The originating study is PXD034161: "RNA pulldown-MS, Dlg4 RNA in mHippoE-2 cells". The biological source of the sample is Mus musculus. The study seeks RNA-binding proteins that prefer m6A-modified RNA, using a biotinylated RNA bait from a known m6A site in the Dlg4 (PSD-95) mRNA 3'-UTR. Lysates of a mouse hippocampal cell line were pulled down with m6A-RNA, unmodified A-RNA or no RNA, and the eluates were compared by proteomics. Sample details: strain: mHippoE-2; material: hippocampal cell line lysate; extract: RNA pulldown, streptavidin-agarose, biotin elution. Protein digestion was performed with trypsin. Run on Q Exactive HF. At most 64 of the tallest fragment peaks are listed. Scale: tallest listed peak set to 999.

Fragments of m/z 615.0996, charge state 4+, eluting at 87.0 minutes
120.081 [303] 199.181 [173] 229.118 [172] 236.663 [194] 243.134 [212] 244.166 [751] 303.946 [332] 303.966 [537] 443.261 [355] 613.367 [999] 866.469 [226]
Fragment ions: 244.17: y2, 443.26: y4, 613.37: y6, 229.12: b2, 866.47: b15^2, 243.13: internal IE, 120.08: imm. F
Top hit: EVIELPVKHPELFEALGIAQPK - 0.60; alternatively other - 0.40